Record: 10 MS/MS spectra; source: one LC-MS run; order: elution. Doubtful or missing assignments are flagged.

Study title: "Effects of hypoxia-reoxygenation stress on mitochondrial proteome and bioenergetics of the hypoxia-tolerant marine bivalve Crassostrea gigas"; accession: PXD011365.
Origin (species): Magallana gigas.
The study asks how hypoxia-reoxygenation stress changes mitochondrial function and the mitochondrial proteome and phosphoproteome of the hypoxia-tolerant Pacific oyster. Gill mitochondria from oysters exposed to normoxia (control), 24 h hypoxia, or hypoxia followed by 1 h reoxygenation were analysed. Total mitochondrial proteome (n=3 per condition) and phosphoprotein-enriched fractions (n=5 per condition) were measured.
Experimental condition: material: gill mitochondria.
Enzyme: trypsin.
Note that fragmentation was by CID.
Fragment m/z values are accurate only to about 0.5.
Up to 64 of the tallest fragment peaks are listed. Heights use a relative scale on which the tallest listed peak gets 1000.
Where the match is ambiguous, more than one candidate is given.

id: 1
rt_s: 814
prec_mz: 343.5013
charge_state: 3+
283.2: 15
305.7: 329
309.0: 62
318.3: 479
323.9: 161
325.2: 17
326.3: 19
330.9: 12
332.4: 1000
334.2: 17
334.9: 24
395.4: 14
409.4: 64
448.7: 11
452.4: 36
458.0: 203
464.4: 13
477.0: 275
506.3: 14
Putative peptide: NPDHIGGYR
Conf.: 0.90
Matched peaks:
ion	m/z
y(8)+++	305.7
y(8)++	458.0
y(7)++	409.4
y(4)	452.4

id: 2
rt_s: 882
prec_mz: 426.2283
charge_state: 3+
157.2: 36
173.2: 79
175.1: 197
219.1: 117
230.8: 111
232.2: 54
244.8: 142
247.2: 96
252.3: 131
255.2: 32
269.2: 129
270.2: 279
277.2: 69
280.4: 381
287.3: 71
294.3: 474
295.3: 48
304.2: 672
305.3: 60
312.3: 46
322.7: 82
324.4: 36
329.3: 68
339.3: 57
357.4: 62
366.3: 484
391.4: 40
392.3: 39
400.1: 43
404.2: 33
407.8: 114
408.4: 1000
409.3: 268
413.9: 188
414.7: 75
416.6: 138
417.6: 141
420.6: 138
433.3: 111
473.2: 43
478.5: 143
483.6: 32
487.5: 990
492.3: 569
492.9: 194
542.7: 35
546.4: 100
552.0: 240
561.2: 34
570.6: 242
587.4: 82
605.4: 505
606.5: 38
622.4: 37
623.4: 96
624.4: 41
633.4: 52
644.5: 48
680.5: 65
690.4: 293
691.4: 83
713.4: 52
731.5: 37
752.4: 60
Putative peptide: HRPPVGSIEER
Conf.: 0.99
Matched peaks:
ion	m/z
b(9)++	487.5
y(2)	304.2
y(9)++	492.3
b(7)++	366.3
b(2) or b(5)++	294.3
y(6)	690.4
y(10)++	570.6
b(10)++	552.0
y(1)	175.1
b(8)-H2O++	413.9
b(9)-H2O++	478.5
b(4)++ or b(7)+++	244.8
prec-H2O+++	420.6
y(3)	433.3
y(4)	546.4
y(6) iso1	691.4
b(5)	587.4
b(6)++	322.7
b(2)-NH3	277.2
y(5)	633.4
b(6)	644.5
b(3)	391.4
b(7)	731.5
y(1)-H2O	157.2

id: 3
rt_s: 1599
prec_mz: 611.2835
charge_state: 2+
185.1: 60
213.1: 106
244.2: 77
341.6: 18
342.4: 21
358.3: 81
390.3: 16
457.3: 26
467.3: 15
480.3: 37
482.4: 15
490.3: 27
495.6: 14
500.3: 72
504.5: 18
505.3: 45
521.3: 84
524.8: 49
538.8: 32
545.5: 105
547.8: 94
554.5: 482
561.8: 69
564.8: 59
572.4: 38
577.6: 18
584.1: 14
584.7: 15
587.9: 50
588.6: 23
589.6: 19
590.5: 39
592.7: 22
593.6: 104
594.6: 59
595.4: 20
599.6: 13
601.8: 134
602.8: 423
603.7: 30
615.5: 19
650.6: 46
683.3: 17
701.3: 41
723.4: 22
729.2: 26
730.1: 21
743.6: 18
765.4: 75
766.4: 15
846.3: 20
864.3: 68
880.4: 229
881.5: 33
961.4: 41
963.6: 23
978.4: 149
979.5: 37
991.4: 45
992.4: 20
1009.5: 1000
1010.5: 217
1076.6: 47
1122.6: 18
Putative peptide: VIEDDEYNPK
Conf.: 0.99
Matched peaks:
ion	m/z
y(8)	1009.5
y(7)	880.4
y(8) iso1	1010.5
b(8)	978.4
prec-H2O++	601.8
b(2)	213.1
y(4)	521.3
y(3)	358.3
y(2)	244.2
y(6)	765.4
y(9)++	561.8
b(7)	864.3
a(2)	185.1
y(8)++	505.3
y(8)-H2O	991.4
b(8)-NH3	961.4
b(6)	701.3
b(5)	572.4
b(8) iso1	979.5
y(7) iso1	881.5
b(4)	457.3
b(3)	342.4
b(7)-H2O	846.3
y(6) iso1	766.4

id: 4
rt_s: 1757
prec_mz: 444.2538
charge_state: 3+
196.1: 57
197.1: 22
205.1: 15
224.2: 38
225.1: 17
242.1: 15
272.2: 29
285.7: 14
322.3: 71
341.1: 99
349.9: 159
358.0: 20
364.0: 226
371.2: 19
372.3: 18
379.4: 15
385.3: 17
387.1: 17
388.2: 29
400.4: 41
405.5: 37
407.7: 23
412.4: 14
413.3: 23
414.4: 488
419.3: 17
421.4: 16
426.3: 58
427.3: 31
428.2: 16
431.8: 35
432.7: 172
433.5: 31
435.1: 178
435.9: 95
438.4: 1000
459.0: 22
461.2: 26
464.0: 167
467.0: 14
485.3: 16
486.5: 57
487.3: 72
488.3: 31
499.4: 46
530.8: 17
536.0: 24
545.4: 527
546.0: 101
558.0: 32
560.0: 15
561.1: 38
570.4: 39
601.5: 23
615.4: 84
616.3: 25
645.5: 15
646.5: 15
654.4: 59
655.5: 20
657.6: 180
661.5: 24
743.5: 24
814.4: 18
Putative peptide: QIYVEQAVKPR
Conf.: 0.99
Matched peaks:
ion	m/z
prec-H2O+++	438.4
y(9)++	545.4
y(7)++	414.4
y(9)+++	364.0
y(8)++	464.0
y(6)++	349.9
b(5)-H2O	615.4
b(4)-NH3	487.3
y(4)	499.4
y(3)	400.4
y(5)	570.4
b(2)-H2O	224.2
b(4)-NH3 iso1	488.3
y(2)	272.2
b(5)-H2O iso1	616.3

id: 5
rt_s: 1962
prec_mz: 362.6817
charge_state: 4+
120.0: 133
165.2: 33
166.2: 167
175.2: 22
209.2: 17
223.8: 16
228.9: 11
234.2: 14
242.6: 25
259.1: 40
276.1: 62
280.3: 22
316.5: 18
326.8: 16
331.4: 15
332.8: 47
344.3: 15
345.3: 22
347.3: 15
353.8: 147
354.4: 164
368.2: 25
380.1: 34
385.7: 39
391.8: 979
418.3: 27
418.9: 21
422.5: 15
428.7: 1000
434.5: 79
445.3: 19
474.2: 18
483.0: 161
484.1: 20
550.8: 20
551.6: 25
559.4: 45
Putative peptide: FQAHEEFLDRR
Conf.: 0.99
Matched peaks:
ion	m/z
y(9)+++	391.8
y(2)++	166.2
y(7)++	483.0
y(5)++	353.8
imm F	120.0
b(2)	276.1
b(2)-NH3	259.1
y(6)++	418.3
y(1)	175.2
y(4)++	280.3

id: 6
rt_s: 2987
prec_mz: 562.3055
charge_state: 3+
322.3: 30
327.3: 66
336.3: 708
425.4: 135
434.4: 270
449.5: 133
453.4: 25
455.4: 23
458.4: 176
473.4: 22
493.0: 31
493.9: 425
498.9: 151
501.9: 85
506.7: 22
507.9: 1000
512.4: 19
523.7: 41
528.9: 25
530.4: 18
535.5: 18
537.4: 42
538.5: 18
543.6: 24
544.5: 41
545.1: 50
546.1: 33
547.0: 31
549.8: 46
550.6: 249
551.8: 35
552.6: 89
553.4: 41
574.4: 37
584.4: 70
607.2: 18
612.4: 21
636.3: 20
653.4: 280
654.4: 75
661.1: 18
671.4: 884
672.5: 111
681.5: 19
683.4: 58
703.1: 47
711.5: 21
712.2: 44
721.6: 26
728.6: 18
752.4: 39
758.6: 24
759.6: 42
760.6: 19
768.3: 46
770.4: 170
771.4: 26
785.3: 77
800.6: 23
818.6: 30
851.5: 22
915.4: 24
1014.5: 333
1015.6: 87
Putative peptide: YVIHVASPFPTQTPK
Conf.: 0.99
Matched peaks:
ion	m/z
b(9)++	507.9
y(6)	671.4
y(6)++	336.3
b(9)	1014.5
y(6)-H2O	653.4
b(8)++	434.4
y(8)++	458.4
b(7)	770.4
b(9)-H2O++	498.9
b(8)-H2O++	425.4
y(8)-H2O++	449.5
y(6) iso1	672.5
b(9) iso1	1015.6
y(9)++	501.9
b(6)	683.4
y(10)++	537.4
y(5)	574.4
y(7)	818.6
b(7) iso1	771.4
b(13)++	721.6
y(8)	915.4
y(4)	473.4
b(5)	612.4

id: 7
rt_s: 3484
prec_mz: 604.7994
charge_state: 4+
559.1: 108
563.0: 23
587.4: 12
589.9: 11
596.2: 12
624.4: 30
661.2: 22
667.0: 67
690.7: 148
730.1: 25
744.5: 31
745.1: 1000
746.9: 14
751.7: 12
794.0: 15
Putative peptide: ALYAQALGDAGKFEEADREFSK
Conf.: 0.60
Matched peaks:
ion	m/z
y(20)+++	745.1
y(19)+++	690.7

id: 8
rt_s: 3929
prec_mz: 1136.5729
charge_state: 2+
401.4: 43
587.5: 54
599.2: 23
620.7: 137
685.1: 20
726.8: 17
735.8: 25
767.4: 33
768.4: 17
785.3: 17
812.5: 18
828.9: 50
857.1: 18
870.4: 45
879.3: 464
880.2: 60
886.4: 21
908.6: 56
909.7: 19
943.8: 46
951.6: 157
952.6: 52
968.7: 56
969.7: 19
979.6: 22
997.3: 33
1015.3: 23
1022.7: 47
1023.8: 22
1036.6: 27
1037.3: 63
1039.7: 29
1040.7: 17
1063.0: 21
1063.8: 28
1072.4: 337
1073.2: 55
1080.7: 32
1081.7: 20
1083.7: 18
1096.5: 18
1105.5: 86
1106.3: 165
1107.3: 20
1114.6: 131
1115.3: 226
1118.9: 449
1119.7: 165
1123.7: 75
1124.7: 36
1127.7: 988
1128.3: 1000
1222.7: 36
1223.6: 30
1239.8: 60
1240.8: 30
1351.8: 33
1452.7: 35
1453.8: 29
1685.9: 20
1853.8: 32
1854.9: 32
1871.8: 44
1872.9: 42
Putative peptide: EAWETWTEVTAPQRGEILR
Conf.: 0.99
Matched peaks:
ion	m/z
prec-H2O++	1127.7
y(15)++	879.3
y(18)++	1072.4
y(8)-NH3	951.6
y(11)++	620.7
b(9)-H2O	1114.6
y(10)-NH3	1123.7
y(11)	1239.8
y(8)	968.7
y(5)	587.5
y(8)-NH3 iso1	952.6
y(9)-NH3	1022.7
y(16)++	943.8
b(16)	1871.8
y(3)	401.4
b(16) iso1	1872.9
y(11)-NH3	1222.7
y(10)-NH3 iso1	1124.7
y(13)-NH3	1452.7
y(12)-NH3	1351.8
b(16)-H2O	1853.8
y(11) iso1	1240.8
y(11)-NH3 iso1	1223.6
y(9)	1039.7
y(13)-NH3 iso1	1453.8
y(17)++	1036.6
b(5)-H2O	599.2
y(9)-NH3 iso1	1023.8
b(7)-H2O	886.4
b(14)	1685.9
y(8) iso1	969.7
y(9) iso1	1040.7

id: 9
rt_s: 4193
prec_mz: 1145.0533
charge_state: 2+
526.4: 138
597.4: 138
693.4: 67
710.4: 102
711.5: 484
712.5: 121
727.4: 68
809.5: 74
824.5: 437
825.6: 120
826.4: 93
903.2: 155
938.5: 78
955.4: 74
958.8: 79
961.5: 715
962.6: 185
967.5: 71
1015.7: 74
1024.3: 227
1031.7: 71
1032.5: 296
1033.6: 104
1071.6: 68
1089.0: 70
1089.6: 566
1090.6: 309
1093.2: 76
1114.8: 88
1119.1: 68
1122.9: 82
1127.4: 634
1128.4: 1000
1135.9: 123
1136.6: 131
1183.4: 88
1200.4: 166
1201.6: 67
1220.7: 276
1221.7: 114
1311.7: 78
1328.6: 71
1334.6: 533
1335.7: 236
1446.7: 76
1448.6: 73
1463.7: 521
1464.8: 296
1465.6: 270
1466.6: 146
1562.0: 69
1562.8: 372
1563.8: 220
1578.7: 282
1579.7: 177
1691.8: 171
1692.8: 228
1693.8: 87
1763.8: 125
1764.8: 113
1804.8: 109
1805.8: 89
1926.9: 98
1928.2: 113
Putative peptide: NQLELEVENMGAHLNAYTSR
Conf.: 0.99
Matched peaks:
ion	m/z
y(8)	961.5
y(10)	1089.6
y(12)	1334.6
y(13)	1463.7
y(6)	711.5
y(7)	824.5
y(14)	1562.8
y(10) iso1	1090.6
y(13) iso1	1464.8
y(9)	1032.5
b(14)	1578.7
y(11)	1220.7
y(12) iso1	1335.7
b(15)	1692.8
y(18)++	1024.3
y(14) iso1	1563.8
y(8) iso1	962.6
b(14) iso1	1579.7
y(15)	1691.8
b(10)	1200.4
y(16)++	903.2
y(4)	526.4
y(5)	597.4
b(16)	1763.8
prec-H2O++	1135.9
y(6) iso1	712.5
y(7) iso1	825.6
y(11) iso1	1221.7
b(16) iso1	1764.8
y(16)	1804.8
y(9) iso1	1033.6
b(6)-NH3	710.4
b(17)	1926.9
y(16) iso1	1805.8
b(15) iso1	1693.8
b(12)-NH3	1311.7
b(8)-NH3	938.5
y(13)-NH3	1446.7
b(8)	955.4
b(7)-NH3	809.5
b(13)-NH3	1448.6
y(17)++	967.5
b(12)	1328.6
b(6)	727.4
y(10)-H2O	1071.6
b(10) iso1	1201.6
y(6)-H2O	693.4

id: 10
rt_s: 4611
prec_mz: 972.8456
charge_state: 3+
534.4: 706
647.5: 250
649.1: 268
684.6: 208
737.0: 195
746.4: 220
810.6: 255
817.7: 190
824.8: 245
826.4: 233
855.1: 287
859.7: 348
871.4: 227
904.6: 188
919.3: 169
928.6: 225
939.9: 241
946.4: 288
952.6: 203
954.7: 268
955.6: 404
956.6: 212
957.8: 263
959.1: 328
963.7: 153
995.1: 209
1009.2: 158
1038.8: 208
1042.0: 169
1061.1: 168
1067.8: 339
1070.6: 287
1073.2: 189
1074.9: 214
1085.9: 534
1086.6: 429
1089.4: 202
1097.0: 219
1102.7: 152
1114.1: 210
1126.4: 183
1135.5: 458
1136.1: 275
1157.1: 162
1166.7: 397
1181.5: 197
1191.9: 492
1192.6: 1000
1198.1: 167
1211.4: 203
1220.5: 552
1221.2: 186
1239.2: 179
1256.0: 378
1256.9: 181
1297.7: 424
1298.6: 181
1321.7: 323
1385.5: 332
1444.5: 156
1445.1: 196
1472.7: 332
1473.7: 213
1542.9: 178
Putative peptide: VSLELGGNAPFIVFPSADVDAAVLGAMGAK
Conf.: 0.90
Matched peaks:
ion	m/z
b(24)++	1192.6
y(6)	534.4
b(25)++	1220.5
b(22)++	1085.9
b(23)++	1135.5
b(13)	1297.7
b(26)++	1256.0
b(29)++	1385.5
y(16)	1472.7
b(27)++	1321.7
b(19)++	957.8
y(17)++	810.6
y(7)	647.5
y(8)	746.4
y(16) iso1	1473.7
y(21)++	1038.8
y(16)++	737.0
y(9)	817.7
b(13) iso1	1298.6
y(12)	1102.7